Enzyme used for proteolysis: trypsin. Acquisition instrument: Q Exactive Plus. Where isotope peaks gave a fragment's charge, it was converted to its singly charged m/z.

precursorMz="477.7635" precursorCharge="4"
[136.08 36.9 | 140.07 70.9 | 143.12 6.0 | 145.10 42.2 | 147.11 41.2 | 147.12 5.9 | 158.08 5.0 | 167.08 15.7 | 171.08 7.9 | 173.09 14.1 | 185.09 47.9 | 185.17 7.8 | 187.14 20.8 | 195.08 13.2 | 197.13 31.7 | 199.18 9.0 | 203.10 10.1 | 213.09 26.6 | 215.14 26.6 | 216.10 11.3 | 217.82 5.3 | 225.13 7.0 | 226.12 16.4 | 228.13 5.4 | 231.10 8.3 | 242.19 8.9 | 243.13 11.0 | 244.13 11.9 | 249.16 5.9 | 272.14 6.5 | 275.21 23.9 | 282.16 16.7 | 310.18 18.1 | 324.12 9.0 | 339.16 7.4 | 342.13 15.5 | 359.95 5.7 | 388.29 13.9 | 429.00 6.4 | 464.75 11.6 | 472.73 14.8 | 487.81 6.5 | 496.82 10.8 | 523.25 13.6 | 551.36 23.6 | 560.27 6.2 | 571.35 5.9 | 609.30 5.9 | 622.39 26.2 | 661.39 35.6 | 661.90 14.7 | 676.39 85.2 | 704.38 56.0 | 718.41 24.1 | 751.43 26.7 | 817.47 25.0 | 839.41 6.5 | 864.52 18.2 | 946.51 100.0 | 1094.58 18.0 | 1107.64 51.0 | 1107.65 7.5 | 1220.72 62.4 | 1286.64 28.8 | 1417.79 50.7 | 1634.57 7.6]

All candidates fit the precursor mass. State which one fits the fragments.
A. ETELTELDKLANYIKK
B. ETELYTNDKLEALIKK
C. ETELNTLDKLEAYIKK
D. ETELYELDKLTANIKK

C
Compare the matched b and y ions: 6 for A, 5 for B, 14 for C and 5 for D.

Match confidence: very strong
Fragment matches: 136.08 -> immonium Y | 147.11 -> y1 | 203.10 -> a2 | 213.09 -> b2-H2O | 231.10 -> b2 | 275.21 -> y2 | 342.13 -> b3-H2O | 388.29 -> y3 | 487.81 -> y8-H2O^2 | 496.82 -> y8^2 | 551.36 -> y4 | 622.39 -> y5 | 661.39 -> y11^2 | 718.41 -> y12^2 | 751.43 -> y6 | 864.52 -> y7 | 1107.64 -> y9 | 1220.72 -> y10 | 1286.64 -> b11 | 1417.79 -> y12-H2O